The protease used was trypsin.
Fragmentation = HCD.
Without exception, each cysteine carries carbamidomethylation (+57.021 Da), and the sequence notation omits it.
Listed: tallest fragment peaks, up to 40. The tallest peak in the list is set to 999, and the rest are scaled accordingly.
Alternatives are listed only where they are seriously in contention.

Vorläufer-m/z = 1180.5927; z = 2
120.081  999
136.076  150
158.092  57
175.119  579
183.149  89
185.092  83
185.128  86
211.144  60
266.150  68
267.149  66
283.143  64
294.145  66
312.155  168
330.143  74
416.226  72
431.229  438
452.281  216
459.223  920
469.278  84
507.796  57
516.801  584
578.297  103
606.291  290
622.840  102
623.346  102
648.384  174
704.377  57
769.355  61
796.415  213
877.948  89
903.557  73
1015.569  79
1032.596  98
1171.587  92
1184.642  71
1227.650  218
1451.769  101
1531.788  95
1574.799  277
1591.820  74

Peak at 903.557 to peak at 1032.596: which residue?
The residue matching the gap of 129.039 is glutamate (E), residue mass 129.043.

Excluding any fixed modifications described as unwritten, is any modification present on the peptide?
Yes, the following: cyclisation to pyroglutamate on the N-terminus.

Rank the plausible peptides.
[Gln->pyro-Glu]-QSLFFYPSYPDEVRGVFAVR - 99%

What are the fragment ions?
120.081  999 [immonium F]
136.076  150 [immonium Y]
158.092  57 [y_1-NH3]
175.119  579 [y_1]
183.149  89 [unknown]
185.092  83 [PS internal]
185.128  86 [unknown]
211.144  60 [unknown]
266.150  68 [unknown]
267.149  66 [unknown]
283.143  64 [unknown]
294.145  66 [b_3-H2O]
312.155  168 [b_3]
330.143  74 [unknown]
416.226  72 [unknown]
431.229  438 [a_4]
452.281  216 [unknown]
459.223  920 [b_4]
469.278  84 [unknown]
507.796  57 [unknown]
516.801  584 [unknown]
578.297  103 [a_5]
606.291  290 [b_5]
622.840  102 [y_11++]
623.346  102 [y_11++ 13C]
648.384  174 [y_6]
704.377  57 [y_12++]
769.355  61 [b_6]
796.415  213 [y_14++]
877.948  89 [y_15++]
903.557  73 [y_8]
1015.569  79 [y_9-NH3]
1032.596  98 [y_9]
1171.587  92 [p-H2O++]
1184.642  71 [unknown]
1227.650  218 [y_11-NH3]
1451.769  101 [unknown]
1531.788  95 [unknown]
1574.799  277 [y_14-NH3]
1591.820  74 [y_14]